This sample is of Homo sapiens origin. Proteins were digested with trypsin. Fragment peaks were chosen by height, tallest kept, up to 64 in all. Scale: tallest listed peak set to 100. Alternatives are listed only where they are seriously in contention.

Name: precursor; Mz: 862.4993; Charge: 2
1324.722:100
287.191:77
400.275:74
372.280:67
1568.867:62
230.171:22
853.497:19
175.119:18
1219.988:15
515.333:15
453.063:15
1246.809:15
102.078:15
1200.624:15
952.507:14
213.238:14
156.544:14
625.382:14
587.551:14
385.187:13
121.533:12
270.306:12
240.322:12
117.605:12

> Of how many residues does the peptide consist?
The peptide is 13 residues long.

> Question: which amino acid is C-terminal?
It is arginine (R).

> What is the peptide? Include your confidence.
[+229.1629]-GLPQEVLNENLLR
Confidence: 99%

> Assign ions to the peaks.
1324.72	y11
287.19	b1
400.28	b2
372.28	a2
230.17	tag ion
853.50	b6
175.12	y1
515.33	y4
625.38	b4

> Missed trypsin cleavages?
No site was missed.

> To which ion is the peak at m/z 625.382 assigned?
The signal at m/z 625.382 corresponds to b4, namely the first 4 residues (GLPQ), charge 1+.